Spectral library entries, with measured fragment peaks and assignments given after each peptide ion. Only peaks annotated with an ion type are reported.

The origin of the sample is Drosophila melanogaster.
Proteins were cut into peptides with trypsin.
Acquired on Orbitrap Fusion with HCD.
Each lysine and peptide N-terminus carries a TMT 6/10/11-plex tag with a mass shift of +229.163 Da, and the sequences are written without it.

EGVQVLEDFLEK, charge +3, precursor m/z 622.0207
120.081	257	immonium F
185.165	26	int(VL-CO)
213.160	27	int(VL)
215.139	42	int(LE-CO)
227.066	26	int(ED-H2O)
230.170	137	cleaved tag
233.165	38	int(FL-CO)
235.108	62	int(DF-CO)
243.134	82	int(LE)
244.158	18	y2-H2O++
245.077	44	int(ED)
261.160	13	int(FL)
263.103	25	int(DF)
340.150	12	int(LED-H2O)
358.161	110	int(LED)
359.213	40	b1
376.276	447	y1
392.145	14	int(EDF)
416.234	88	b2
457.230	20	int(VLED)
487.308	150	a3
505.319	833	y2
515.303	341	b3
600.393	13	y3-H2O
615.367	72	a4
618.403	443	y3
643.362	999	b4
714.436	119	a5
725.404	22	b5-NH3
742.430	850	b5
765.472	164	y4
827.520	15	a6
838.488	11	b6-NH3
855.515	153	b6
862.488	15	y5-H2O
880.499	168	y5
984.557	60	b7
991.531	40	y6-H2O
1009.541	116	y6
1099.584	360	b8
1122.625	23	y7
1218.658	14	a9
1246.653	29	b9
P(correct): 0.99